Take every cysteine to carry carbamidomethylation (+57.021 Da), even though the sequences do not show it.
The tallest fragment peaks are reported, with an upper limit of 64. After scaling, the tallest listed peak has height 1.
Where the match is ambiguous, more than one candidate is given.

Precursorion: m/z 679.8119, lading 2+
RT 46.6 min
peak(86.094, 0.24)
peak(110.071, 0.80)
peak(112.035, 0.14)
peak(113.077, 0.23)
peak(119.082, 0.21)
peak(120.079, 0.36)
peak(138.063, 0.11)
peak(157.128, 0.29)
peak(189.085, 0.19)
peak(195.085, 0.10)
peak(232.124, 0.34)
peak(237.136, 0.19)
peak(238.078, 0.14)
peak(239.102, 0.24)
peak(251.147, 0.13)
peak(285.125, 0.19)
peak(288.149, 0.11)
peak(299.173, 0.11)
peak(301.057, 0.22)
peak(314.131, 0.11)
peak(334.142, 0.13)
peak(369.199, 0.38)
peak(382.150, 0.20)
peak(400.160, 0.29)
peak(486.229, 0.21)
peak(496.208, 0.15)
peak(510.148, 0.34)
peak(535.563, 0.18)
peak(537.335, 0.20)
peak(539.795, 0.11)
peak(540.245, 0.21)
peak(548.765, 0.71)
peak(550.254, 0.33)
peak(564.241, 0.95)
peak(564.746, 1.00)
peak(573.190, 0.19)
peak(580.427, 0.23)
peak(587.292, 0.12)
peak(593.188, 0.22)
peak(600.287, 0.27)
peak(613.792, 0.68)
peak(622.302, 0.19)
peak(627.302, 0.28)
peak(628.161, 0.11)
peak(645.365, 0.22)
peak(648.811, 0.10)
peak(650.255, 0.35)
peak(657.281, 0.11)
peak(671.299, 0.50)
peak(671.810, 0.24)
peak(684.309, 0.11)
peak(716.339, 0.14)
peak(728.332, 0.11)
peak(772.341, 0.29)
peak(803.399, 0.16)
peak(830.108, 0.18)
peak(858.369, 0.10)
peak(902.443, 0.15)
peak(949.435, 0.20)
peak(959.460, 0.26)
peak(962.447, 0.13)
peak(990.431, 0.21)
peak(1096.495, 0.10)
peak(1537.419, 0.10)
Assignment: DFHGSVEAFHVN (confident)
Modifications: none
Chemical formula: C61H83N17O19
Monoisotopic mass: 1357.6051 Da
Error: +3.0 ppm
Backbone bonds with an ion: 9 of 11
Observed mass: 1357.609 Da
Termini: one end was not made by the enzyme
Fragment ions:
mz,ion
110.071,immonium H
120.079,immonium F
382.150,b(3)-H2O
400.160,b(3)
540.245,y(10)-NH3(2+)
548.765,y(10)(2+)
564.241,b(10)(2+)
564.746,b(10)(2+) iso1
587.292,y(5)
613.792,b(11)(2+)
622.302,y(11)(2+)
671.299,prec-NH3(2+)
716.339,y(6)
772.341,b(7)
902.443,y(8)
959.460,y(9)
990.431,b(9)
1096.495,y(10)

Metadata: Organism: Morus alba. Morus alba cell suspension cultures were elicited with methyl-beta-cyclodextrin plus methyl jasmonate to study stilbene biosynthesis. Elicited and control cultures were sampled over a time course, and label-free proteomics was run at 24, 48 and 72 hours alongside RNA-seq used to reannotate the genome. Experimental condition: material: suspension culture cells; extract: total protein, phenol extraction, tryptic digest; time: 24 h. Protein cleavage by trypsin. Note that the data were acquired on 6550 iFunnel Q-TOF LC/MS with CID fragmentation.